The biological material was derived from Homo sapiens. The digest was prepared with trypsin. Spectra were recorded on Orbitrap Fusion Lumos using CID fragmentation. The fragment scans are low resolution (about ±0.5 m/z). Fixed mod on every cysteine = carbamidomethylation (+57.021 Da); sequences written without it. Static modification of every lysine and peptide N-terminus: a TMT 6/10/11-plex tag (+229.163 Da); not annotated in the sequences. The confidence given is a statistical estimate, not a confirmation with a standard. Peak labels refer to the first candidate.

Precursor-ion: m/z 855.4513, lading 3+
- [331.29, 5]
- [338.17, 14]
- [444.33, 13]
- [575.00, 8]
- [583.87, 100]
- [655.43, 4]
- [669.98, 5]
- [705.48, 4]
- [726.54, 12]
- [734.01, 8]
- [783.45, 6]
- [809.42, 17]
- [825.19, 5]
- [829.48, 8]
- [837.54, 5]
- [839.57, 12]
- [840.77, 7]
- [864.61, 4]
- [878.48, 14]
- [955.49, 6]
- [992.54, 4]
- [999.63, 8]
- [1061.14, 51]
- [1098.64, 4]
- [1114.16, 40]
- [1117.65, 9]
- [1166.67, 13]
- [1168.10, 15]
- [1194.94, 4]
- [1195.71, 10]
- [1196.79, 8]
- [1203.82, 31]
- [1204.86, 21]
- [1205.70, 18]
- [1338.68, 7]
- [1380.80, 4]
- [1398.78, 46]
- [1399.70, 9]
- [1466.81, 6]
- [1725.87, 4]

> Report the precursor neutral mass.
Take the m/z, subtract 1.00728, multiply what remains by 3, and you get 2563.332 Da.

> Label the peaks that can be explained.
b1+ = 331.29, y2+ = 338.17, b2+ = 444.33, y7++ = 583.87, b4+ = 655.43, y9++ = 669.98, y10++ = 705.48, b5+ = 726.54, y11++ = 734.01, y12++ = 783.45, y6+ = 809.42, b6+ = 839.57, b6+ iso1 = 840.77, b13++ = 878.48, y15++ = 955.49, b15++ = 992.54, b7+ = 999.63, y17++ = 1061.14, b8+ = 1098.64, b17++ = 1114.16, y18++ = 1117.65, y7+ = 1166.67, b18++ = 1195.71, y9+ = 1338.68, b12-H2O+ = 1380.80, b12+ = 1398.78, b12+ iso1 = 1399.70, y11+ = 1466.81, y13+ = 1725.87

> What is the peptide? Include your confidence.
* TLPNAICVGAGDKPMNEYR, almost certain